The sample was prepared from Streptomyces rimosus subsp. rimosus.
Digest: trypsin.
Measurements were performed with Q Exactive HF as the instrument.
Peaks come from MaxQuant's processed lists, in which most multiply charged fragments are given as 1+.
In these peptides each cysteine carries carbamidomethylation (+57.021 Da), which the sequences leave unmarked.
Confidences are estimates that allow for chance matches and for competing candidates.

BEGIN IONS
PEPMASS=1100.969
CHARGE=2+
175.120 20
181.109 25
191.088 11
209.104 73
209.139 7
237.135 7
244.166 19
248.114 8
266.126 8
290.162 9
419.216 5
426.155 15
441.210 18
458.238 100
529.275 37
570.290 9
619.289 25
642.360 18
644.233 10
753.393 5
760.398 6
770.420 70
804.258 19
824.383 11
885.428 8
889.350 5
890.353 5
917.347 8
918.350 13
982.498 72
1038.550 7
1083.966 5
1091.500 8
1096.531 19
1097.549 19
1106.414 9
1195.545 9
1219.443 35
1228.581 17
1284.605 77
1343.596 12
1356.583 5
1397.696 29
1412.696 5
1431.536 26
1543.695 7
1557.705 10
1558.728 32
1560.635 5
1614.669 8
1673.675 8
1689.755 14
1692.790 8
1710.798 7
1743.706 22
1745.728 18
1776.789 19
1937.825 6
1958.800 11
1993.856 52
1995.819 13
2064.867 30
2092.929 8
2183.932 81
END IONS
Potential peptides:
* HAGCSMCLGMNPDQLAPGER - 0.99
Mods: only the fixed ones
Calculated mass: 2199.9282 Da
Share of listed intensity explained: 57%
Cleavages seen: 13 of 19
Taxon: Streptomyces rimosus
Observed mass: 2199.923 Da
Fragment assignments:
m/z 458.238: y4
m/z 1284.605: y12
m/z 209.104: b2
m/z 982.498: y9
m/z 770.420: y7
m/z 529.275: y5
m/z 1219.443: b11
m/z 1397.696: y13
m/z 1431.536: b13
m/z 181.109: a2
m/z 1743.706: b16
m/z 175.120: y1
m/z 1096.531: y10
m/z 804.258: b7
m/z 441.210: y4-NH3
m/z 642.360: y6
m/z 426.155: b4
m/z 644.233: b6
m/z 1557.705: y14
m/z 266.126: b3
m/z 248.114: b3-H2O
m/z 917.347: b8
m/z 753.393: y7-NH3
m/z 890.353: a8 isotope
m/z 889.350: a8